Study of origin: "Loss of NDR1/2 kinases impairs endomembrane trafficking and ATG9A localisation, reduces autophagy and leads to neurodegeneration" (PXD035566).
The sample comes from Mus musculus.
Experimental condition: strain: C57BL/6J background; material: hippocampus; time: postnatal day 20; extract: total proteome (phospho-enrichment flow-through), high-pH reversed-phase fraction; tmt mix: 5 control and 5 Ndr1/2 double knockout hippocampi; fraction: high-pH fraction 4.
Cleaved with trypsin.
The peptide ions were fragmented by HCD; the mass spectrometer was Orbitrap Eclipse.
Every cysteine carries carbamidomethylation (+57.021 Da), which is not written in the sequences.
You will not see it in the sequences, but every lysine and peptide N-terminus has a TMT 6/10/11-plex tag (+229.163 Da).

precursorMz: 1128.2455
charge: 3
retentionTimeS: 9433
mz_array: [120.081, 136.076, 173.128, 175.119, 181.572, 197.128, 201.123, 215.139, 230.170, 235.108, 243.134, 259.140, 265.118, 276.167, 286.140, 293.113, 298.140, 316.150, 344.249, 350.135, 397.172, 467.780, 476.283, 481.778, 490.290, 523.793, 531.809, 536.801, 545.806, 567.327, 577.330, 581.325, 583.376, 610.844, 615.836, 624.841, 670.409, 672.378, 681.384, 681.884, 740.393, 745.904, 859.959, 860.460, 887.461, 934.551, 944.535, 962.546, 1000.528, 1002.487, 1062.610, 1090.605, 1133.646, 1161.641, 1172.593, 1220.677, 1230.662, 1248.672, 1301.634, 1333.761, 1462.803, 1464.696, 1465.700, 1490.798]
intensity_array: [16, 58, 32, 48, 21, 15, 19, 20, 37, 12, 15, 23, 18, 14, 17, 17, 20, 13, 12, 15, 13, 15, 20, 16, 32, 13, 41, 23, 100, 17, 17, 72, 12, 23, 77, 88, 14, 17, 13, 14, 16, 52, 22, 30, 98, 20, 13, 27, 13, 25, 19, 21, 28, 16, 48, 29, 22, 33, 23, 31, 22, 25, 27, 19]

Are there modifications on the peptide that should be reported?
Modifications to report: none.

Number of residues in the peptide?
It has 28 residues.

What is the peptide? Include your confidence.
RTLSSSTQASIEIDSLYEGIDFYTSITR [0.99]

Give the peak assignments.
545.81 [b8(2+)] | 887.46 [y7] | 624.84 [b10(2+)] | 615.84 [b10-H2O(2+)] | 581.33 [b9(2+)] | 136.08 [imm Y] | 745.90 [b12(2+)] | 175.12 [y1] | 1172.59 [y10] | 230.17 [cleaved tag] | 1248.67 [b10] | 173.13 [int LS-CO] | 860.46 [b14(2+) 13C] | 1220.68 [a10] | 1133.65 [a9] | 1465.70 [y12 13C] | 962.55 [b7] | 1002.49 [y8] | 1464.70 [y12] | 536.80 [b8-H2O(2+)] | 259.14 [y2-NH3] | 1301.63 [y11] | 859.96 [b14(2+)] | 1230.66 [b10-H2O] | 1462.80 [a12] | 1090.61 [b8] | 298.14 [int IDS-H2O] | 476.28 [y4] | 215.14 [int TL] | 934.55 [a7] | 201.12 [int LS] | 1490.80 [b12] | 1062.61 [a8] | 265.12 [int YT] | 293.11 [int YE] | 286.14 [int GID] | 672.38 [b11-H2O(2+)] | 577.33 [y5] | 481.78 [b7(2+)] | 120.08 [imm F] | 740.39 [y6] | 1161.64 [b9] | 350.14 [int YEG] | 243.13 [int IE] | 197.13 [int TL-H2O] | 276.17 [y2] | 670.41 [b4-NH3] | 681.88 [b11(2+) 13C] | 681.38 [b11(2+)] | 944.54 [b7-H2O] | 316.15 [int IDS] | 583.38 [b3-NH3]

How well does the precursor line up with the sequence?
Compared with the calculated m/z (1128.2454), the error amounts to +0.1 ppm.

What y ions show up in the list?
y1, y2, y4, y5, y6, y7, y8, y10, y11 and y12.

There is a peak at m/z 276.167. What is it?
Identity of m/z 276.167: y2 - the last 2 residues (TR), charge 1+.